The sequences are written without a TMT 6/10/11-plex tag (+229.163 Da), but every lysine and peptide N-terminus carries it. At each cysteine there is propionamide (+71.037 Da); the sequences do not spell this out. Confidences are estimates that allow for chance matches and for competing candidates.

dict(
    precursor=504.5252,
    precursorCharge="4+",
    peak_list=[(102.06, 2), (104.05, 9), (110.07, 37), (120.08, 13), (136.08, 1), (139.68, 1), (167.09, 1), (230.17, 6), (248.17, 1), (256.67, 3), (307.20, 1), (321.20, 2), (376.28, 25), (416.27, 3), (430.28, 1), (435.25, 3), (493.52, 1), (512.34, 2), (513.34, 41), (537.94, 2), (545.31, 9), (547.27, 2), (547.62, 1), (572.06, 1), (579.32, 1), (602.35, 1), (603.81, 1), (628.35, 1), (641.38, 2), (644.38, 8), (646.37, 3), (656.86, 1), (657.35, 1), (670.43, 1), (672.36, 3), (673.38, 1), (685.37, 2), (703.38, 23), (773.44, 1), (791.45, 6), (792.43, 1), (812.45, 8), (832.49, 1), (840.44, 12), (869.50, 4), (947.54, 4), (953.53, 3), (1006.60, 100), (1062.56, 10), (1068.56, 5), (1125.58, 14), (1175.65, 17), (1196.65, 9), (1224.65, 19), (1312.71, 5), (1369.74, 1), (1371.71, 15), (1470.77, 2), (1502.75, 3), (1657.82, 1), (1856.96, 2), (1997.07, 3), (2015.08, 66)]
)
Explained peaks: 102.06 is imm E, 104.05 is imm M, 110.07 is imm H, 120.08 is imm F, 230.17 is cleaved tag, 376.28 is y1, 416.27 is b2, 513.34 is y2, 545.31 is b3, 547.27 is b13+++, 579.32 is y8-H2O++, 628.35 is b4-H2O, 644.38 is y3, 646.37 is b4, 656.86 is y9++, 685.37 is y10++, 703.38 is b5, 791.45 is y4, 812.45 is a6, 840.44 is b6, 947.54 is y6, 953.53 is b7, 1062.56 is y7, 1068.56 is b8, 1125.58 is b9, 1175.65 is y8, 1196.65 is a10, 1224.65 is b10, 1312.71 is y9, 1369.74 is y10, 1371.71 is b11, 1470.77 is y11, 1502.75 is b12, 2015.08 is prec
Plausible peptides:
1. SVETGHLDGVFMHK 0.99
Mods: only the fixed ones; Molecular formula: C84[13C]8H145N21[15N]2O25S; Monoisotopic mass: 2014.0712 Da; Precursor error: +0.3 ppm; Intensity explained: 72%; Backbone bonds with an ion: 12 of 13; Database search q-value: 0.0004; Measured neutral mass: 2014.072 Da; Order not fixed by the main ion series: S1-V2

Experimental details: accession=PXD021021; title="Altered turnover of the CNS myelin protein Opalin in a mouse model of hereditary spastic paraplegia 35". Origin (species): Mus musculus. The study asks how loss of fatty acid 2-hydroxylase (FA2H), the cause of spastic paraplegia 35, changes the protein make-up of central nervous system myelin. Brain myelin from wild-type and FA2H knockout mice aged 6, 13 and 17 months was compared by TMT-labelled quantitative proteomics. The sample: material: brain myelin; mixed conditions: wild type and FA2H knockout at 6, 13 and 17 months. The proteins were cleaved with trypsin. Spectra were acquired on LTQ Orbitrap Velos. Charge deconvolution was applied to those fragments whose charge was readable.